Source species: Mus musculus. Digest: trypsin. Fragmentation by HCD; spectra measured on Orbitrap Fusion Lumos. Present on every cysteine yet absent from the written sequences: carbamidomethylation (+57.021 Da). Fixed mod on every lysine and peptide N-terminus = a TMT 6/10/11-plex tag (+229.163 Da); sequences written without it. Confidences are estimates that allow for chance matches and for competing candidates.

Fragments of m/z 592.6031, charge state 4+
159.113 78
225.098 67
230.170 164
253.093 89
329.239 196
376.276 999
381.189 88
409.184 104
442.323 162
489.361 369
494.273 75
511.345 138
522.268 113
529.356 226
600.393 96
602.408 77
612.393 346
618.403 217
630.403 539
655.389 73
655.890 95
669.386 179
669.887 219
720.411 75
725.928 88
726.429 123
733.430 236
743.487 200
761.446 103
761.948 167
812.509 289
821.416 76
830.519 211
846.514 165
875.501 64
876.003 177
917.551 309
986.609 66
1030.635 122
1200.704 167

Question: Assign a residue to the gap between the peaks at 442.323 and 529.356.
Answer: Observed difference: 87.033. Matching residue: serine (S). Residue mass: 87.032.

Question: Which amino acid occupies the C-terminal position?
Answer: Lysine, written K.

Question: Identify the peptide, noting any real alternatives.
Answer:
1) VISTLSVGVDHLALDEIK - 0.99

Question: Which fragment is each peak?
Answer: 225.098 (int(DH-CO)), 230.170 (intact tag), 253.093 (int(DH)), 329.239 (b1+), 376.276 (y1+), 409.184 (int(GVDH)), 442.323 (b2+), 489.361 (y2+), 511.345 (b3-H2O+), 529.356 (b3+), 600.393 (y3-H2O+), 602.408 (a4+), 612.393 (b4-H2O+), 618.403 (y3+), 630.403 (b4+), 669.386 (b11++), 669.887 (b11++ 13C), 725.928 (b12++), 726.429 (b12++ 13C), 733.430 (y4+), 743.487 (b5+), 761.446 (b13++), 761.948 (b13++ 13C), 812.509 (b6-H2O+), 830.519 (b6+), 846.514 (y5+), 875.501 (b15++), 917.551 (y6+), 986.609 (b8+), 1030.635 (y7+), 1200.704 (b10+)

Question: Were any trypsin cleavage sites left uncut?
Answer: None were missed.